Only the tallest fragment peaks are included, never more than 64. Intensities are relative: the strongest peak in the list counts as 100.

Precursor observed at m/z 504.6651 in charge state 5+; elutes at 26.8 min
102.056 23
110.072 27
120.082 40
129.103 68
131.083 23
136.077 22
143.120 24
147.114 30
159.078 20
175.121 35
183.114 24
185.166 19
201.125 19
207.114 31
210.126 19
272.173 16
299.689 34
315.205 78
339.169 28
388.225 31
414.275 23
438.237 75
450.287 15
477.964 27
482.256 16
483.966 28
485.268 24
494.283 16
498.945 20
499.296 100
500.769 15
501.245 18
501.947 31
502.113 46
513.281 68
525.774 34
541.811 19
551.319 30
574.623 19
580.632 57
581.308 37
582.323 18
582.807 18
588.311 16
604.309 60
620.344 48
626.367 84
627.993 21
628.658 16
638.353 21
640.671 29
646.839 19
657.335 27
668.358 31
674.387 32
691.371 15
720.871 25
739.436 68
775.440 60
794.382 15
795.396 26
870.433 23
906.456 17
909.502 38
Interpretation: QVEVLS(-h2o)AAGLEHQHEGLASMFKR (prob. 45%); alternatively QVE(-h2o)VLSAAGLEHQHEGLASMFKR (prob. 40%); alternatively something else (prob. 15%)
The fragments leave the site open.
Protein: Dinitrogenase iron-molybdenum cofactor (DEACI_1028, A0A8S0Y279)
Organism: Acididesulfobacillus acetoxydans
Observed mass: 2518.289 Da
Fragment assignments (best match): 102.06 -> E immonium | 110.07 -> H immonium | 120.08 -> F immonium | 175.12 -> y1 | 210.13 -> b2-H2O | 339.17 -> b3-H2O | 438.24 -> b4-H2O | 450.29 -> y3 | 551.32 -> b5-H2O | 580.63 -> y15³⁺ | 588.31 -> y10²⁺ | 604.31 -> y16³⁺ | 620.34 -> b6-H2O | 627.99 -> y17³⁺ | 638.35 -> b6 | 668.36 -> y5 | 691.37 -> b7-H2O | 720.87 -> y12²⁺ | 870.43 -> y15²⁺ | 909.50 -> y8

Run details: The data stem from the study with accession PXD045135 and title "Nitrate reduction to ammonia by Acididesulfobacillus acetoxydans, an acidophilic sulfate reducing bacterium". Species: Acididesulfobacillus acetoxydans. Sample details: strain: DSM 29876; material: cells; medium: anoxic basal medium with glycerol and yeast extract; time: mid-exponential phase; treatment: sulfate as electron acceptor (20 mM sulfate). The digest was prepared with trypsin. Fragmentation by HCD; spectra measured on Orbitrap Exploris 480.